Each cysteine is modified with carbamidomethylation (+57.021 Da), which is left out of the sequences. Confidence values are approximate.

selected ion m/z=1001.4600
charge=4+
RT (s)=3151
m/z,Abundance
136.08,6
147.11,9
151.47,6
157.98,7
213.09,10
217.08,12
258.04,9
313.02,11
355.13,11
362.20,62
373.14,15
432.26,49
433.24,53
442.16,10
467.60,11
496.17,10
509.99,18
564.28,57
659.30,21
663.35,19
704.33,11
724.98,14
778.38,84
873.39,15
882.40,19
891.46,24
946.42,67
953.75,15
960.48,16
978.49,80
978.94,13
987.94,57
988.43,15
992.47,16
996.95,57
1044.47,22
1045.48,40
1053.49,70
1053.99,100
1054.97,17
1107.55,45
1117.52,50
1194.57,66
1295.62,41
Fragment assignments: 147.11: y1, 362.20: y3, 433.24: y4, 564.28: y5, 663.35: y6, 778.38: y7, 891.46: y8, 978.49: y9, 1107.55: y10, 1194.57: y11, 1295.62: y12, 882.40: b15++, 946.42: b16++, 996.95: b17++, 1053.49: b18++, 1117.52: b19++, 960.48: y9-H2O, 442.16: b4-H2O, 873.39: b15-H2O++, 987.94: b17-H2O++, 217.08: a2, 355.13: internal QED-H2O, 373.14: internal QED, 1053.99: b18++ 13C
Possible identities:
1. EDNTFKDRPSESDELQTIQEDSAATSESLDVMASQK selected as M+1 | strong
Formula: C163H261N45O70S
Share of listed intensity explained: 76%
Bond coverage: 16 of 35
From protein: Myelin basic protein (MBP, P02686)

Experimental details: The biological source of the sample is Homo sapiens. Digestion protease: trypsin. Fragmentation by HCD.